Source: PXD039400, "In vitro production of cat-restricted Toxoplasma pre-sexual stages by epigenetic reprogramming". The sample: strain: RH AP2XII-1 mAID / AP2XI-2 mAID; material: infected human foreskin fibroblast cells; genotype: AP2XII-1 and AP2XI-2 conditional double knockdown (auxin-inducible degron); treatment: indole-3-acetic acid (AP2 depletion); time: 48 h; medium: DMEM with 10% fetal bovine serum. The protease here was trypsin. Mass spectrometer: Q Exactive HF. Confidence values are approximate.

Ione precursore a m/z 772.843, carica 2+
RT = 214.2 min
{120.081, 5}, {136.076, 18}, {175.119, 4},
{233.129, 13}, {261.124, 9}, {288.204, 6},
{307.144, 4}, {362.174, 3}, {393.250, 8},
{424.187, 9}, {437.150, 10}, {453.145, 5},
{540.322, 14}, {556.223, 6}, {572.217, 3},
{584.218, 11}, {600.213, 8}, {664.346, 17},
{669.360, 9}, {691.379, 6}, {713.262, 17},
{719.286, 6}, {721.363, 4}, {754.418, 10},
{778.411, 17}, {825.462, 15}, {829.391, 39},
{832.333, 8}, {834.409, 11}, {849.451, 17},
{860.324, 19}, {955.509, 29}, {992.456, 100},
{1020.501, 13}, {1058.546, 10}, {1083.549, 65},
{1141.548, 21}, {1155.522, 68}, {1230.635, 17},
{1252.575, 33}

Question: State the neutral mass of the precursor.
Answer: 1543.671 Da [(m/z − 1.00728) × 2].

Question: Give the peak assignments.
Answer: 393.25 = y3+ +FVK; 540.32 = y4+ +F; 669.36 = y5+ +E; 829.39 = y6+ +C(cam); 992.46 = y7+ +Y; 1155.52 = y8+ +Y; 1252.58 = y9+ +P; 362.17 = a3+; 233.13 = YP-CO internal; 261.12 = YP internal; 424.19 = YPY internal; 437.15 = C(cam)EF internal; 453.15 = YC(cam)E internal; 584.22 = PYYC(cam) internal; 600.21 = YC(cam)EF internal; 713.26 = PYYC(cam)E internal; 860.32 = PYYC(cam)EF internal; 120.08 = Imm-F; 136.08 = Imm-Y

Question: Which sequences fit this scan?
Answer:
  (ac)-SYPYYC(cam)EFFVK (99%)
Probably mixed in: AYWQVHLDQVEVASGLTLC(cam)K [z=3] - 307.14 = y2+; 691.38 = y6+; 778.41 = y7+; 849.45 = y8+; 1141.55 = b9+